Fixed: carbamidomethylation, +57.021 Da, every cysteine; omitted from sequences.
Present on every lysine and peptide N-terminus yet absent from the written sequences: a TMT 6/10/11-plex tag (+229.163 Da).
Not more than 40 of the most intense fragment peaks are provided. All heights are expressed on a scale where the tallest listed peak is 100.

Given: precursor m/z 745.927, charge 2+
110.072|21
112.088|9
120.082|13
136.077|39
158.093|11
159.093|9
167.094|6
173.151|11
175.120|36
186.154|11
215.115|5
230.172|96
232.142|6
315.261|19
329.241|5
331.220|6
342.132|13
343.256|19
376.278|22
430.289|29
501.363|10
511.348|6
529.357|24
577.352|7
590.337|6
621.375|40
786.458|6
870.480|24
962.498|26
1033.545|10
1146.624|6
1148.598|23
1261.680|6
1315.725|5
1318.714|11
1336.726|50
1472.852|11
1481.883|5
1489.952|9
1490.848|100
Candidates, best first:
#1 ISVPEDYLLGR (confident)
Mods: only the fixed ones
Molecular formula: C65[13C]4H112N15[15N]O20
Share of listed intensity explained: 71%
Bond coverage: 8 of 10
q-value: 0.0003
Protein: DNA-directed RNA polymerase subunit beta (rpoB, Q0K606)
Taxon: Cupriavidus necator
Neutral mass: 1489.839 Da
Order taken from the database: P4-D6
Peak assignments:
ion	m/z
imm(R-NH3)	112.09
imm(Y)	136.08
y1-NH3+	158.09
y1+	175.12
y2-NH3+	215.12
whole tag	230.17
y2+	232.14
a1+	315.26
PED internal	342.13
b1+	343.26
b2+	430.29
a3+	501.36
b3-H2O+	511.35
b3+	529.36
y5+	621.38
b6+	870.48
y8+	962.50
b7+	1033.55
b8+	1146.62
y10+	1148.60
p+	1490.85

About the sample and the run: Organism: Cupriavidus necator H16. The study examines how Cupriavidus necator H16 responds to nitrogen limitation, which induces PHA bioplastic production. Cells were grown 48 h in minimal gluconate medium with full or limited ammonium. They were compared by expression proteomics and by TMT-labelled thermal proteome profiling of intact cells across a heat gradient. Recorded for this sample: strain: H16; material: cells. Protease used: trypsin. The instrument used was Q Exactive. The software merged each recognised isotope cluster into one peak at charge 1.